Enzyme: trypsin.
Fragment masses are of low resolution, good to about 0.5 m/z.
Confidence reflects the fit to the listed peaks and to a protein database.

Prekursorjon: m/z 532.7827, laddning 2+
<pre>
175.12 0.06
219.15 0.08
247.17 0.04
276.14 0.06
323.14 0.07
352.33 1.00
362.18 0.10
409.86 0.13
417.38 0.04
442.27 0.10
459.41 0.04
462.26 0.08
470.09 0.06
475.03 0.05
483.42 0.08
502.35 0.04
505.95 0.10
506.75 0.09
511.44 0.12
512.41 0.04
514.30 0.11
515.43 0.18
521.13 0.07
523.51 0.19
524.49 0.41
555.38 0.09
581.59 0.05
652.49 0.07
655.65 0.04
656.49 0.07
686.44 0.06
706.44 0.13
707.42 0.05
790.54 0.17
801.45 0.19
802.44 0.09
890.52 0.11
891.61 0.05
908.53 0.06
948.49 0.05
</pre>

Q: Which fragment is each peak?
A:
- 175.12: y(1)
- 459.41: y(3)
- 352.33: y(5)++
- 409.86: y(6)++
- 483.42: y(7)++
- 247.17: b(2)
- 362.18: b(3)
- 890.52: b(7)
- 442.27: y(3)-NH3
- 555.38: y(4)-NH3
- 686.44: y(5)-NH3
- 801.45: y(6)-NH3
- 948.49: y(7)-NH3
- 219.15: a(2)
- 706.44: a(6)
- 802.44: y(6)-NH3 isotope
- 891.61: b(7) isotope

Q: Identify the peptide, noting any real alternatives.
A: VFDMIQRR [0.98]

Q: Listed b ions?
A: b2, b3 and b7.

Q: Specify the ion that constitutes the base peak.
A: m/z 352.33 is identified as y(5)++, representing the last 5 residues (MIQRR), charge 2+.

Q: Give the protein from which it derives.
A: RNA helicase (CHLRE_03g199647v5, A0A2K3DZM1), residues 155 to 162.

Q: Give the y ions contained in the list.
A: y1, y3, y5, y6 and y7.